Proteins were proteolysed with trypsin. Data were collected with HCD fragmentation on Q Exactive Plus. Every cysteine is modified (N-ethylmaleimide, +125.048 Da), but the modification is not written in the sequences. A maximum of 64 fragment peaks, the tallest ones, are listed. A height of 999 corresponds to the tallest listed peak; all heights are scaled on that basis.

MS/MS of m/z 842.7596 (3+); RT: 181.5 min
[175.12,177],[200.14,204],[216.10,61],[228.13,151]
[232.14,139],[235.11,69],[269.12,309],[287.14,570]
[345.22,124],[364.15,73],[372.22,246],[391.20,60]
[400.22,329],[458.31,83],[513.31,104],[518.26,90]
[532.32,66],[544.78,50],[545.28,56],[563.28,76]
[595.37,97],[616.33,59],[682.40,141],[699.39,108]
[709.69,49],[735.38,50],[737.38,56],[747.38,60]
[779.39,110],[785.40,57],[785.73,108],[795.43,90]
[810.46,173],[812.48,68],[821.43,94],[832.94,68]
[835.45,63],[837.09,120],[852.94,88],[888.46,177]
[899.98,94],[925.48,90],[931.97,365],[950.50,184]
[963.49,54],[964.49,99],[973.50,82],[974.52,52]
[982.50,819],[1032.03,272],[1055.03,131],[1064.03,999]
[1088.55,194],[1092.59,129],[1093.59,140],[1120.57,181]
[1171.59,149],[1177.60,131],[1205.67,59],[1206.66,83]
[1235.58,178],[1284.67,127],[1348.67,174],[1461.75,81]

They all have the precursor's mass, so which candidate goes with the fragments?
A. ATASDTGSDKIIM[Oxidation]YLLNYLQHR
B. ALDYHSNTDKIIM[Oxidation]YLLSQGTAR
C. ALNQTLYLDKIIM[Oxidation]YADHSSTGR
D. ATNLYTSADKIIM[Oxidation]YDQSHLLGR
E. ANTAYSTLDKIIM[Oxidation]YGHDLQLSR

Option D. Matched b and y fragment ions: 2 for A, 2 for B, 3 for C, 24 for D and 11 for E.

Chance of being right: 0.99
Ion assignments: [(1064.03, "y18 2+"), (982.50, "y17 2+"), (287.14, "b3"), (931.97, "y16 2+"), (400.22, "b4"), (269.12, "b3-H2O"), (1032.03, "y18-CH4SO 2+"), (372.22, "a4"), (200.14, "internal-NL-CO"), (1088.55, "y9"), (950.50, "y17-CH4SO 2+"), (1120.57, "y19 2+"), (1235.58, "y10"), (175.12, "y1"), (888.46, "y15 2+"), (1348.67, "y11"), (810.46, "y7"), (228.13, "internal-NL"), (1171.59, "y10-CH4SO"), (682.40, "y6"), (232.14, "y2"), (1055.03, "y18-H2O 2+"), (1177.60, "y20 2+"), (1284.67, "y11-CH4SO"), (345.22, "y3"), (837.09, "precursor-NH3 3+"), (785.73, "y20 3+ M+1"), (595.37, "y5"), (899.98, "y16-CH4SO 2+"), (821.43, "precursor-CH4SO 3+"), (925.48, "y8"), (795.43, "y13 2+"), (852.94, "y14 2+"), (458.31, "y4"), (973.50, "y17-H2O 2+"), (1461.75, "y12"), (563.28, "b5"), (216.10, "internal-TN"), (391.20, "internal-NLY"), (747.38, "y19 3+"), (785.40, "y20 3+"), (545.28, "b5-H2O"), (544.78, "y9 2+")]